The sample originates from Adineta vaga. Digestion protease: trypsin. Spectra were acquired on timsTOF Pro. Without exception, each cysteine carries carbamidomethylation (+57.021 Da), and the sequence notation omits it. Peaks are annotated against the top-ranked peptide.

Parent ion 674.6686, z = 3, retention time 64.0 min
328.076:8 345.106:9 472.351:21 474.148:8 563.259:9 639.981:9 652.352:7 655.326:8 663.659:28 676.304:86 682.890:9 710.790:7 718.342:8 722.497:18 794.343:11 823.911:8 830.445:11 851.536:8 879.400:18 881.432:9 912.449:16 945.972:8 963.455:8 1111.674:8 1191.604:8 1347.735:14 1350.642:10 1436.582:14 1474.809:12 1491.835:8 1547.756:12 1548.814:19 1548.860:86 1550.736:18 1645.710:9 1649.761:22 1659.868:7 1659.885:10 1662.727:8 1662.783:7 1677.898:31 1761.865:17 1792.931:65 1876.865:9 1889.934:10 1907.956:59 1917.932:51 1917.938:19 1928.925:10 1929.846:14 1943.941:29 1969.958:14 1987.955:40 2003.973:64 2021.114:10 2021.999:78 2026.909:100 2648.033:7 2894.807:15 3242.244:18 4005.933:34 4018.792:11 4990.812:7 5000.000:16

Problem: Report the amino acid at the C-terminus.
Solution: Lysine, K.

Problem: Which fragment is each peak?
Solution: b3-NH3 = 328.076; b3 = 345.106; y4 = 472.351; b4 = 474.148; y6 = 722.497; y14-H2O(2+) = 830.445; y7 = 851.536; y16-NH3(2+) = 945.972; y12-NH3 = 1474.809; y12 = 1491.835; y13 = 1548.860; y14-H2O = 1659.885; y14 = 1677.898; y15 = 1792.931; y16-H2O = 1889.934; y16 = 1907.956; parent = 2021.999

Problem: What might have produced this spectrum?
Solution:
1. NDDEGQDHFIEHILIVK (prob. 0.99)

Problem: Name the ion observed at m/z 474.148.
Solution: It is b4 at m/z 474.148: the first 4 residues (NDDE), charge 1+.

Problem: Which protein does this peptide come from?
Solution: DNA-directed RNA polymerase II subunit RPB3 (BJG266_LOCUS19749, A0A815F1K4, Adineta steineri), residues 136 to 152; the same sequence is also encoded elsewhere (other genes: 6).

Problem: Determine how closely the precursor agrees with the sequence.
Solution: The m/z should be 674.6691 in theory, so the error is -0.7 ppm.

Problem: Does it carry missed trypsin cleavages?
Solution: No, none.